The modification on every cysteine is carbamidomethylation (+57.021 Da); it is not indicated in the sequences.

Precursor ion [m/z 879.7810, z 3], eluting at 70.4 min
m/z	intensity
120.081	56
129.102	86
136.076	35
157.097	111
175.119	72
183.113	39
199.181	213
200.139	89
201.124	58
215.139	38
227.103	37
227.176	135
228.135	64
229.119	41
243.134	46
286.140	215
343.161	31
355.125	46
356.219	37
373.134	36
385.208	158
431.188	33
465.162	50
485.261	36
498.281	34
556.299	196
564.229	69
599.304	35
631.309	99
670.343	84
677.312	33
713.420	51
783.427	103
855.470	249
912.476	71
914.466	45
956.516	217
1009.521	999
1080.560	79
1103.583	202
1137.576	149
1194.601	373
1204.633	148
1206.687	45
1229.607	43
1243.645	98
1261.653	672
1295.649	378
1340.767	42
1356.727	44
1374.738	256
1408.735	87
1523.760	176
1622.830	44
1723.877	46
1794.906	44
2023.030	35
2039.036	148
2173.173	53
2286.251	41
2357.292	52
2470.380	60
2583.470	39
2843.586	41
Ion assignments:
* 175.119 = y1 +R
* 556.299 = y4 +PHF
* 670.343 = y5 +N
* 783.427 = y6 +L
* 912.476 = y7 +E
* 1009.521 = y8 +P
* 1080.560 = y9 +A
* 1137.576 = y10 +G
* 1194.601 = y11 +G
* 1295.649 = y12 +T
* 1408.735 = y13 +I
* 1523.760 = y14 +D
* 1622.830 = y15 +V
* 1723.877 = y16 +T
* 1794.906 = y17 +A
* 2039.036 = y19 +PF
* 227.176 = b2 +LL
* 356.219 = b3 +E
* 485.261 = b4 +E
* 599.304 = b5 +N
* 914.466 = b8 +PFA
* 1229.607 = b11 +TVD
* 199.181 = a2
* 183.113 = internal TV-18
* 200.139 = internal LN-28
* 201.124 = internal TV
* 215.139 = internal IT
* 227.103 = internal PE
* 228.135 = internal LN
* 229.119 = internal DI
* 243.134 = internal LE
* 355.125 = internal EEN-18
* 373.134 = internal EEN
* 631.309 = internal PFATVD
* 120.081 = imm F
Peptide call: LLEENPFATVDITGGAPELNPHFR (near certain, 99%)
PTMs: none | Chemical formula: C119H181N31O37 | Theoretical neutral mass: 2636.3235 Da | Error: -0.9 ppm | Bonds covered: 19 of 23 | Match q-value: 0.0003 | Neutral mass: 2636.321 Da | Order not shown by the fragments: P6-F7, P21-F23
Apparently also in the isolation window: GVEVIGTFTPINLAGDR, charge 2, m/z 879.97; its peaks: b2 157.097, b3 286.140, b4 385.208, y8 855.470, y9 956.516, y10 1103.583, y11 1204.633, y12 1261.653, y13 1374.738

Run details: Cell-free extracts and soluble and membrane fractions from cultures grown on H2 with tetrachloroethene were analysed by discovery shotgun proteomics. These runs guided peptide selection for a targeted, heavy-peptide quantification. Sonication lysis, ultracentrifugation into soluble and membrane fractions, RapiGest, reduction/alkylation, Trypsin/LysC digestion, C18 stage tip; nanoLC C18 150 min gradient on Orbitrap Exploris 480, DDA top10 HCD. The proteins underwent trypsin digestion. The peptides were measured on Orbitrap Exploris 480.